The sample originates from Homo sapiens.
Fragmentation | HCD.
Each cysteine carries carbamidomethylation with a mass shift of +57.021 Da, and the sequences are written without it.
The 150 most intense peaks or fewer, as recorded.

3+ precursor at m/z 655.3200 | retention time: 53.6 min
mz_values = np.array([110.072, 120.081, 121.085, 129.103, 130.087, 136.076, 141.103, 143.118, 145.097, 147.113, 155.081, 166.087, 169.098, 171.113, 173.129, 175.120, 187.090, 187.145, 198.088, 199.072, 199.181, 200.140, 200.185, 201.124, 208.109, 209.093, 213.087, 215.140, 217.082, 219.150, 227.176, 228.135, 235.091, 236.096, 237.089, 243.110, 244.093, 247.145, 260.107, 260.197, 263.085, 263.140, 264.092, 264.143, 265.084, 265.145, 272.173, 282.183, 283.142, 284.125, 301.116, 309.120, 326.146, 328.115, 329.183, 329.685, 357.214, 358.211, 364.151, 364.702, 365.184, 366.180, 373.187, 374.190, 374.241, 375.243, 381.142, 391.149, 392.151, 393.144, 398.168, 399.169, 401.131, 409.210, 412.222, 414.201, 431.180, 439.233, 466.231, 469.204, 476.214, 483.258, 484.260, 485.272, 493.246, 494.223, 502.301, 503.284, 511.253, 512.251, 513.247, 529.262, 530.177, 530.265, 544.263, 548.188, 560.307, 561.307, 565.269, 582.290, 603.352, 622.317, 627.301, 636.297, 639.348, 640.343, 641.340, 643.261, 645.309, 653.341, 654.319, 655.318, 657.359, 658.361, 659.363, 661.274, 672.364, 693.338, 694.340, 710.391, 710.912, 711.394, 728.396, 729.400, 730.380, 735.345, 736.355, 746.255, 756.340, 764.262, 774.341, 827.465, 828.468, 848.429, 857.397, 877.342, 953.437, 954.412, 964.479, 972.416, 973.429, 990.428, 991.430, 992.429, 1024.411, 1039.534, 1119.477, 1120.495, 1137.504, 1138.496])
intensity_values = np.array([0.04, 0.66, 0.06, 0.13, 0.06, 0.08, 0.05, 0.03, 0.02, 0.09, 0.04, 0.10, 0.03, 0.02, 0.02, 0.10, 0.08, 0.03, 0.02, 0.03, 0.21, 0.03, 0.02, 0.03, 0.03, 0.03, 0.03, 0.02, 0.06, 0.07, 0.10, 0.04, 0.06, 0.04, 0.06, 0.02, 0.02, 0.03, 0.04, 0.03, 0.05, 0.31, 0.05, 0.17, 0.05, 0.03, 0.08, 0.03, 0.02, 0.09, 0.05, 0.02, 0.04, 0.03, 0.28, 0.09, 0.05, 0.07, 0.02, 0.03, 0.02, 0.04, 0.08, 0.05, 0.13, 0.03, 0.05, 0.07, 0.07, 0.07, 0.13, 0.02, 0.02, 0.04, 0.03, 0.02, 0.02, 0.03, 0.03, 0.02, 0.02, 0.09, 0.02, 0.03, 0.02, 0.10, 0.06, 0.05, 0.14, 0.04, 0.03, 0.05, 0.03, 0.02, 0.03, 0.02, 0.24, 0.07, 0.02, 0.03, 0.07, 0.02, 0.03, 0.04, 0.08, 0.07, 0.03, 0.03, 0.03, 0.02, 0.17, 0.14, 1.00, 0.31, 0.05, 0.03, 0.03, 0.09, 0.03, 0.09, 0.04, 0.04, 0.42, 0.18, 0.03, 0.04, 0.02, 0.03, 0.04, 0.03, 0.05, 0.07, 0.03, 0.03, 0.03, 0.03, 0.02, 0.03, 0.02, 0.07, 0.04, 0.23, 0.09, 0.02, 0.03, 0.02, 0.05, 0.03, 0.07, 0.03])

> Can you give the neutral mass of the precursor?
In daltons, 1962.938, from (m/z − 1.00728) × 3.

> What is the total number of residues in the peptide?
The peptide is 18 residues long.

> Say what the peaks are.
y_6 = 657.359, Imm-F = 120.081, y_7 = 728.396, y_6 13C = 658.361, y_6^2 = 329.183, y_5 = 560.307, b_9 = 990.428, a_2 = 199.181, y_7 13C = 729.400, internal PGENL = 511.253, internal PGEN = 398.168, y_1-H2O = 129.103, y_3 = 374.241, b_2 = 227.176, b_9 13C = 991.430, y_7-H2O = 710.391, internal PGE = 284.125, y_1 = 147.113, y_6^2 13C = 329.685, y_6-H2O = 639.348, y_8 = 827.465, b_9-H2O = 972.416, b_10 = 1137.504, internal FV-CO = 219.150, y_5 13C = 561.307, internal DT = 217.082, y_1-NH3 = 130.087, Imm-F 13C = 121.085, internal GEN = 301.116, y_4 = 503.284, y_3-NH3 = 357.214, y_6 13C2 = 659.363, b_10-H2O = 1119.477, internal AP-CO = 141.103, internal PG = 155.081, y_7-H2O 13C = 711.394, b_7-H2O = 756.340, internal PGENL 13C = 512.251, internal NL = 228.135, b_6-H2O = 627.301, internal VA-CO = 143.118, b_8-H2O = 857.397, y_4-H2O = 485.272, internal FV = 247.145, internal AP = 169.098, internal LS = 201.124, y_2 = 260.197, y_8 13C = 828.468, b_6 = 645.309, y_3 13C = 375.243, internal DT-H2O = 199.072, y_7^2 = 364.702, b_5 = 544.263, internal NL-CO = 200.140, internal LS-CO = 173.129, internal PGEN 13C = 399.169, internal GENL = 414.201, b_9 13C2 = 992.429, internal LSDD = 431.180, internal TDF = 364.151, internal VA = 171.113, internal EN = 244.093, a_2 13C = 200.185

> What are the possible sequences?
ILSDDTETDFVAPGENLK [99%]

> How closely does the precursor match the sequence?
Taking 655.3213 as the calculated m/z, the error equals -2.1 ppm.

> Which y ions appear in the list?
y1, y2, y3, y4, y5, y6, y7 and y8.

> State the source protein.
Eukaryotic peptide chain release factor GTP-binding subunit ERF3B (GSPT2, Q8IYD1), residues 475 to 492.